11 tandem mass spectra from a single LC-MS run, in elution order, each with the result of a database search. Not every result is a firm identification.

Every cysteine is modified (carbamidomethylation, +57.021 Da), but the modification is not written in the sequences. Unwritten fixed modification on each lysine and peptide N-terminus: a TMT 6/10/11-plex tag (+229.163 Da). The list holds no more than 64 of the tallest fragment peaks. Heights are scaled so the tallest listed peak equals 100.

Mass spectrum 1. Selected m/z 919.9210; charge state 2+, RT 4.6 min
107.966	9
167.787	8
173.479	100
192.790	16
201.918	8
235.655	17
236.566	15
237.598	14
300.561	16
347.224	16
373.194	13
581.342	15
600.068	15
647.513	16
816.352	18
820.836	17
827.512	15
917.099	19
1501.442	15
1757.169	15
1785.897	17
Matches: no reliable match

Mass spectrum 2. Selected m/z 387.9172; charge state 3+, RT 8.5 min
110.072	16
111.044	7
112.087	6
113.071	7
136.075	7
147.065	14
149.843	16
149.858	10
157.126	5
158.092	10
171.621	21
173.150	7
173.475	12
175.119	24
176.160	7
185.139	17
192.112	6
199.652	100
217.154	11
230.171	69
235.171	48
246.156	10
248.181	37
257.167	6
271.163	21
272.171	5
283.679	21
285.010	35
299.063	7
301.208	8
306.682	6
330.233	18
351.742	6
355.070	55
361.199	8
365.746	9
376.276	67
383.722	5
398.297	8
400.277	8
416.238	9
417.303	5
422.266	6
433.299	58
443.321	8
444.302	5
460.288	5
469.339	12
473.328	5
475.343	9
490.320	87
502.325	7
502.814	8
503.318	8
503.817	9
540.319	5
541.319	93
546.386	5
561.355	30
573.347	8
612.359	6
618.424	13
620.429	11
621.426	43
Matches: not identified

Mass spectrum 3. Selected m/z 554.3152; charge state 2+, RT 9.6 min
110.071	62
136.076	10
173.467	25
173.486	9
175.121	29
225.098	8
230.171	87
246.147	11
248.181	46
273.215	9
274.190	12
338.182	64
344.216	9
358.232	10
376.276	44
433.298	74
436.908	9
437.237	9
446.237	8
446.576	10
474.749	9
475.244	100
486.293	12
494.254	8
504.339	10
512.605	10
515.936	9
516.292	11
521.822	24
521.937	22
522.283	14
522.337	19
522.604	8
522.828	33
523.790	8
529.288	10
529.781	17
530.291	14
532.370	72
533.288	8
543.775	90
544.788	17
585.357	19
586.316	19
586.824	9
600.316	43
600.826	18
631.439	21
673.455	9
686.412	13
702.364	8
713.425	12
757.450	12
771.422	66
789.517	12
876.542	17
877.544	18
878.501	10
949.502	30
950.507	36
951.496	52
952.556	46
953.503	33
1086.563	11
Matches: unknown

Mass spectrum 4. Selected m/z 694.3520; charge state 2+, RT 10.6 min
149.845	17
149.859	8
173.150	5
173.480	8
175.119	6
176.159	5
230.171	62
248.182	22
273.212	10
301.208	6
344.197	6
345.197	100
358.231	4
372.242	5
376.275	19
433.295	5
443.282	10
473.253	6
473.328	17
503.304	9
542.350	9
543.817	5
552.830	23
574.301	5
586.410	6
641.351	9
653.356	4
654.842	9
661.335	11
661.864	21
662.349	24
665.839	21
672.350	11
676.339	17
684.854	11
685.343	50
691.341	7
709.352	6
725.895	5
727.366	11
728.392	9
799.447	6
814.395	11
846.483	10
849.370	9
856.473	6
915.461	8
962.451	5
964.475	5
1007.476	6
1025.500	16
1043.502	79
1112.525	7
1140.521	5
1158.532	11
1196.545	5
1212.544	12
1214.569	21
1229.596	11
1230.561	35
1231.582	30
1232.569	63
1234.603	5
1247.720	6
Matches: none found

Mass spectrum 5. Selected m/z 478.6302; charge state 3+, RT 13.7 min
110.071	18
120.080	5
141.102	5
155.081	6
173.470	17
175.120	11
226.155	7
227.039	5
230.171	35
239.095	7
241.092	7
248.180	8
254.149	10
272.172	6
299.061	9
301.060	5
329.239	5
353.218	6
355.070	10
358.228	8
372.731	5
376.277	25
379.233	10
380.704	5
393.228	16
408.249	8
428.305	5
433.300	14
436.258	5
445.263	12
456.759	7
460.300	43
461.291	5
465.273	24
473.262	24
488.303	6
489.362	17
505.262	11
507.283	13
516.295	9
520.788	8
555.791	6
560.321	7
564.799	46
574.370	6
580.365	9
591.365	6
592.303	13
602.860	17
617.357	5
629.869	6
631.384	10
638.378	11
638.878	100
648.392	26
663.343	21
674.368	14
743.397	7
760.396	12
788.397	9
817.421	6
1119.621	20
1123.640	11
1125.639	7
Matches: not identified

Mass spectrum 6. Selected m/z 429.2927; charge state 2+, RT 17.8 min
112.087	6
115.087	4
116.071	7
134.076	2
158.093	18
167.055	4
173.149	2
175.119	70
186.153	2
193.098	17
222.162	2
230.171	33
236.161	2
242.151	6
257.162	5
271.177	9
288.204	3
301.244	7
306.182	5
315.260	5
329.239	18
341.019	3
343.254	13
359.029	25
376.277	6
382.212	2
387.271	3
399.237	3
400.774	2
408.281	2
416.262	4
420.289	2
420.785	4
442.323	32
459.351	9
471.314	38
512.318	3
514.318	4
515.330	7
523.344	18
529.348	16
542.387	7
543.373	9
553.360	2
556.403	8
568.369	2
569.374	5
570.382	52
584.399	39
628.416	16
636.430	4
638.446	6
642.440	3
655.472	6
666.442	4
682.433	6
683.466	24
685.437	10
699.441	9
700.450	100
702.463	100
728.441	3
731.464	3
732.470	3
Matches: unidentified

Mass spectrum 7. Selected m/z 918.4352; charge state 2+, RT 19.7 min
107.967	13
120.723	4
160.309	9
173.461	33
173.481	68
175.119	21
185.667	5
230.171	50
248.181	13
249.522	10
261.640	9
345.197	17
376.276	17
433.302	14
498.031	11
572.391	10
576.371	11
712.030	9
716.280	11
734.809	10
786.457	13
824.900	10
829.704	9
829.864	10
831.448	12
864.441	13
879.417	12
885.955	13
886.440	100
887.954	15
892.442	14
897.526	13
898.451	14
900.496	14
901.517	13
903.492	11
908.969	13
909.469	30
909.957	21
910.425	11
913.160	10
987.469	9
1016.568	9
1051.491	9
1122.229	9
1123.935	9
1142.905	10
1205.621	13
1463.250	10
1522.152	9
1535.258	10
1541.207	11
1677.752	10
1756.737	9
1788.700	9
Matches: no peptide assigned

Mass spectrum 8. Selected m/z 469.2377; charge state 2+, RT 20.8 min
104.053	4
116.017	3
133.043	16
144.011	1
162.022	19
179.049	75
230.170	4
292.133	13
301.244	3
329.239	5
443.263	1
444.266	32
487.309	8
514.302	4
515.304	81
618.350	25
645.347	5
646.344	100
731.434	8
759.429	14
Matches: not identified

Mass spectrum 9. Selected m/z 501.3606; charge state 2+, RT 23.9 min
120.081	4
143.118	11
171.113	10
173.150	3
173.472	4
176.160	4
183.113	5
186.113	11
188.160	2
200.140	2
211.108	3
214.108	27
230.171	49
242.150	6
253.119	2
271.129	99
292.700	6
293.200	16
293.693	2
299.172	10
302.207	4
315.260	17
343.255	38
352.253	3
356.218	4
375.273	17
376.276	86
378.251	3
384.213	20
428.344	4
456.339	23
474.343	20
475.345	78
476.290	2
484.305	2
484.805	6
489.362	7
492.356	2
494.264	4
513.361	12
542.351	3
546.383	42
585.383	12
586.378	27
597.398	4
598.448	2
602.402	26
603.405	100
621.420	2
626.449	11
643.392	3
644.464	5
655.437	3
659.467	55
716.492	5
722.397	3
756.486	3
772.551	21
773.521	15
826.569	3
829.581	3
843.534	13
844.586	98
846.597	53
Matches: no reliable match

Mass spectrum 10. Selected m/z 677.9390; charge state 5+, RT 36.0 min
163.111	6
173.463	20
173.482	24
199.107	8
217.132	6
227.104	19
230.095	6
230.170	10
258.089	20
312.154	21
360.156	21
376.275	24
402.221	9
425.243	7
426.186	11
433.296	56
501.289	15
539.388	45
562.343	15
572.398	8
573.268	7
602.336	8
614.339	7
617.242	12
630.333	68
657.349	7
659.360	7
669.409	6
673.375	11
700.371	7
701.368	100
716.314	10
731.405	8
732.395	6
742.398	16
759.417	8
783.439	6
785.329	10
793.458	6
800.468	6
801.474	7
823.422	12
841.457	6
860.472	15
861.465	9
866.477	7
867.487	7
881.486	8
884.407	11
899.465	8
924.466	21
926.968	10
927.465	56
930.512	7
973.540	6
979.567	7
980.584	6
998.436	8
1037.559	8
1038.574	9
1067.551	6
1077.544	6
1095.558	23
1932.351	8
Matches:
* GDVEAPEPAPCPFDVNPVDLLTM[Oxidation]NEGK	0.99
Precursor error: -1.1 ppm
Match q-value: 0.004
Taxon: Chlamydomonas reinhardtii
Ions assigned:
PE-28 internal	199.107
PE internal	227.104
tag ion	230.170
PVD internal	312.154
PFD internal	360.156
y1	376.275
b2	402.221
PVDL internal	425.243
y2	433.296
b3	501.289
y3	562.343
PFDVN internal	573.268
a4	602.336
PCPFD internal	617.242
b4	630.333
y4-17	659.360
a5	673.375
b5	701.368
PCPFDV internal	716.314
y11^2+	731.405
y5	823.422
y6-64	860.472
a7	899.465
y6	924.466
b7	927.465
y7	1037.559
b9-18	1077.544
b9	1095.558

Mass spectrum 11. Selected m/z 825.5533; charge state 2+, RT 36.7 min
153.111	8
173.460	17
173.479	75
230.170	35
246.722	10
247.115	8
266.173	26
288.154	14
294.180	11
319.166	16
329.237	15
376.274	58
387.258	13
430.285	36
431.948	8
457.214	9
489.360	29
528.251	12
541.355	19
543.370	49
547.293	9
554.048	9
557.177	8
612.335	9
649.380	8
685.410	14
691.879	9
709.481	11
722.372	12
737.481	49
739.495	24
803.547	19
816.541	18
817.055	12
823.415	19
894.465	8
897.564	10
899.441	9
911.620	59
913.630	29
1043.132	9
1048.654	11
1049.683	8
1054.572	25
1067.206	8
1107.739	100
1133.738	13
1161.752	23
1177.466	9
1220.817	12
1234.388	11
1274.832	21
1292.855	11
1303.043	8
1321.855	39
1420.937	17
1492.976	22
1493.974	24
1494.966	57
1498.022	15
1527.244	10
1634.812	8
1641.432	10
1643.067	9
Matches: unassigned

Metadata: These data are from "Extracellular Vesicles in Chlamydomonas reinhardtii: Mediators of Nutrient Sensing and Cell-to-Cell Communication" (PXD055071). Sampled organism(s): Chlamydomonas reinhardtii. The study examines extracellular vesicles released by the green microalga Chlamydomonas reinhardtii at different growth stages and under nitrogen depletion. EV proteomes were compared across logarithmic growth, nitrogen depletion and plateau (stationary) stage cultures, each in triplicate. Digested with trypsin. The peptide ions were fragmented by HCD; the mass spectrometer was Orbitrap Fusion.